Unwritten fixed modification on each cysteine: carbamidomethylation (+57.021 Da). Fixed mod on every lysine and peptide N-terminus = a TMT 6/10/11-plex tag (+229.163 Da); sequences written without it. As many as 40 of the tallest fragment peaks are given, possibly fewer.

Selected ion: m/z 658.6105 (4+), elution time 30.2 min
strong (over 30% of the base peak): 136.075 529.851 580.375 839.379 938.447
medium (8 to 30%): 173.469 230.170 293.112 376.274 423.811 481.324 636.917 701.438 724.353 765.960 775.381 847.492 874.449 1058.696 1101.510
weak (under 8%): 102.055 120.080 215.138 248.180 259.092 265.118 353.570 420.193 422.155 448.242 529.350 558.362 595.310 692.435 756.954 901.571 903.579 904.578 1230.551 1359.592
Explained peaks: 376.274 y1+, 423.811 y3++, 481.324 y4++, 1058.696 y5+, 529.851 y5++, 353.570 y5+++, 580.375 y6++, 636.917 y7++, 701.438 y8++, 765.960 y9++, 847.492 y10++, 448.242 b2+, 595.310 b3+, 724.353 b4+, 839.379 b5+, 938.447 b6+, 1101.510 b7+, 1230.551 b8+, 1359.592 b9+, 692.435 y8-H2O++, 756.954 y9-H2O++, 775.381 b5-CH4SO+, 874.449 b6-CH4SO+, 215.138 int LT, 259.092 int EE, 265.118 int YE-CO, 293.112 int YE, 422.155 int YEE, 102.055 immonium E, 120.080 immonium F, 136.075 immonium Y, 230.170 intact tag
Putative peptide: AM(ox)FEDVYEELTPDLKK, 0.99
Mods: oxidation on M2 | Elemental formula: C111[13C]12H194N21[15N]3O36S | Mass error: +0.3 ppm | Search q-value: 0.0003 | Source protein: 2-oxoisovalerate dehydrogenase subunit alpha (CTHT_0043530, G0S8V2) | Location: 419-434 | Species: Chaetomium thermophilum | Observed mass: 2630.413 Da | Residues whose order the peaks leave open: A1-M2, L14-K15

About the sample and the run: Sample origin: Thermochaetoides thermophila. The sample: strain: CGMCC 3.17990; material: mycelium; medium: CCM medium; time: 3 days growth; temperature: 30, 50 and 55 °C mixed in one TMT set; fraction: 13. Proteins were subjected to digestion with trypsin. For these measurements the instrument was Q Exactive Plus and fragmentation was done by HCD.